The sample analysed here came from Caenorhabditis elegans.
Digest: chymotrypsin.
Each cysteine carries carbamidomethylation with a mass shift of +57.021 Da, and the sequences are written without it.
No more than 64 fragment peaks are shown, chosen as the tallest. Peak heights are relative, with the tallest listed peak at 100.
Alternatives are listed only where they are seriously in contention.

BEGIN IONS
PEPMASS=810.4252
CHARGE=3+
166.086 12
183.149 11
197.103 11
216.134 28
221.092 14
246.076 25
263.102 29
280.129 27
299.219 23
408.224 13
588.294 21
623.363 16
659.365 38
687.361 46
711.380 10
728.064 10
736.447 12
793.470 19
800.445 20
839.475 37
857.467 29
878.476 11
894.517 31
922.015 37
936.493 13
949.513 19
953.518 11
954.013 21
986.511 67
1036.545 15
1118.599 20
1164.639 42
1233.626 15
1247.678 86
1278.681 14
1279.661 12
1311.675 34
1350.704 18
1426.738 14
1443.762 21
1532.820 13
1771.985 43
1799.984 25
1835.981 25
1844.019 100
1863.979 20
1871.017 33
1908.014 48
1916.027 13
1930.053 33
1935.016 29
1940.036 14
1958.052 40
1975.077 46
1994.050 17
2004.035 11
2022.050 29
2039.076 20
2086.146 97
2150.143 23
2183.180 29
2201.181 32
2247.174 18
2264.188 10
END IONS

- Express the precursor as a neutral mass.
  First m/z − 1.00728, then × 3: 2428.254 Da.

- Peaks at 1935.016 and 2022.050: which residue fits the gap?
  That is a gap of 87.034, so it matches serine (S) (residue mass 87.032).

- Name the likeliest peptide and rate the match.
  * GRIM[+15.9949]NVIGEPIDERGPIASKNF, 0.99

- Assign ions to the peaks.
  y1+ (166.086), y2+ (280.129), y3+ (408.224), y10+ (1118.599), y11+ (1233.626), y13+ (1443.762), b5+ (588.294), b6+ (687.361), b7+ (800.445), b8+ (857.467), b9+ (986.511), b12+ (1311.675), b17+ (1863.979), b18+ (1935.016), b19+ (2022.050), b20+ (2150.143), b21+ (2264.188), y2-NH3+ (263.102), y13-NH3+ (1426.738), b2-NH3+ (197.103), b6-CH4SO+ (623.363), b7-CH4SO+ (736.447), b8-CH4SO+ (793.470), b12-CH4SO+ (1247.678), b14-CH4SO+ (1532.820), b17-CH4SO+ (1799.984), b18-CH4SO+ (1871.017), b19-CH4SO+ (1958.052), b19-H2O+ (2004.035), b20-CH4SO+ (2086.146), b21-NH3+ (2247.174), a3+ (299.219), a6+ (659.365), a17+ (1835.981), a19+ (1994.050)